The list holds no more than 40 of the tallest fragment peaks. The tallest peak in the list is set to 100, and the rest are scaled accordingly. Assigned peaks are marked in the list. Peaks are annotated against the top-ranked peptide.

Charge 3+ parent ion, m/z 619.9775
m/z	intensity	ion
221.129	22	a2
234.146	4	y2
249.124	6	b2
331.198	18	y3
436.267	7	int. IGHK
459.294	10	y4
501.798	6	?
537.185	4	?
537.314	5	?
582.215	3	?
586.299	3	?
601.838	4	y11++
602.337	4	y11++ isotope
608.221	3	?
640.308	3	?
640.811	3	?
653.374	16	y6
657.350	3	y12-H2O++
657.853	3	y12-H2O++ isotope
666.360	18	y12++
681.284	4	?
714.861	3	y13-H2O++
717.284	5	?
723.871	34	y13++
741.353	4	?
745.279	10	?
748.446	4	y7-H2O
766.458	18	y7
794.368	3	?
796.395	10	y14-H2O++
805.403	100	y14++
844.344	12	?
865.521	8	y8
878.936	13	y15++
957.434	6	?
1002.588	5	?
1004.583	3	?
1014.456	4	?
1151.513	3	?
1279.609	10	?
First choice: TFYDEEALVIGHKPSK with an aluminium ion in place of three protons (+23.958 Da); the site is not settled - probable, 90%

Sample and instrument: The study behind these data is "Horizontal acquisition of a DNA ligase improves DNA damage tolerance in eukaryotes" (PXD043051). Sample source (organism): Adineta vaga. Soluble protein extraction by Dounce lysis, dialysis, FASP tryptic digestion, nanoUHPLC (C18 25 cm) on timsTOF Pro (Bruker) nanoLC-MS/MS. Experimental condition: material: whole animal soluble protein extract. The proteins were cleaved with trypsin. The instrument used was timsTOF Pro.